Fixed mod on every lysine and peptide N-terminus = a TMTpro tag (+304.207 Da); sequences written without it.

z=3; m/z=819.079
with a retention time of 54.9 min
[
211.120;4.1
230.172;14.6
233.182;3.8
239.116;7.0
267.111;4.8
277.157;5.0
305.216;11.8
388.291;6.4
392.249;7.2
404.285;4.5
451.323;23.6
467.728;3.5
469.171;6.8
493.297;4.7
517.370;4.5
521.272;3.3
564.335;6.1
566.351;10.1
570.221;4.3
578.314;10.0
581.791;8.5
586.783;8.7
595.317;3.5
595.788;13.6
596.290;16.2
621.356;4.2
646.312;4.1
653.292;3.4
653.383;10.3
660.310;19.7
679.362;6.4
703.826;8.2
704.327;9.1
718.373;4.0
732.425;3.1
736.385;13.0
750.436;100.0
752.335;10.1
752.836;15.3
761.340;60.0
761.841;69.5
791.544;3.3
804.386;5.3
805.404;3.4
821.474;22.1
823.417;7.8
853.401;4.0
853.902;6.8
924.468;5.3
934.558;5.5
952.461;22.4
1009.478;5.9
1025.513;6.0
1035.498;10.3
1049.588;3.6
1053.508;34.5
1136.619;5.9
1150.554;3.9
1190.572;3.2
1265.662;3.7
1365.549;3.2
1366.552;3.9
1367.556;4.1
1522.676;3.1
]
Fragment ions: 451.323: y1 | 566.351: y2 | 653.383: y3 | 750.436: y4 | 821.474: y5 | 934.558: y6 | 1049.588: y7 | 1136.619: y8 | 1265.662: y9 | 578.314: b3 | 679.362: b4 | 736.385: b5 | 823.417: b6 | 952.461: b7 | 1053.508: b8 | 1190.572: b9 | 595.788: b9^2 | 660.310: b10^2 | 703.826: b11^2 | 761.340: b12^2 | 853.401: b14^2 | 732.425: y4-18 | 718.373: b5-18 | 805.404: b6-18 | 1035.498: b8-18 | 586.783: b9-18^2 | 752.335: b12-18^2 | 924.468: a7 | 1025.513: a8 | 211.120: internal TH-28 | 239.116: internal TH | 267.111: internal HE | 469.171: internal HESD | 305.216: intact tag | 596.290: b9^2 iso1 | 704.327: b11^2 iso1 | 752.836: b12-18^2 iso1 | 761.841: b12^2 iso1 | 853.902: b14^2 iso1
Sequences that fit:
  GSETGSETHESDLAPSDK | 99%
Theoretical neutral mass: 2454.2007 Da
Cleavages seen: 15 of 17
Protein: Protein PRRC2A (Prrc2a, Q7TSC1)
Residues: 1103-1120
Order taken from the database: G1-E3

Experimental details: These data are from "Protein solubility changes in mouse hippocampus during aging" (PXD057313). The sample comes from Mus musculus. The sample: run type: fraction series; material: hippocampus; fraction: 15. The proteins were cleaved with trypsin. Instrument = Orbitrap Exploris 480; fragmentation = HCD.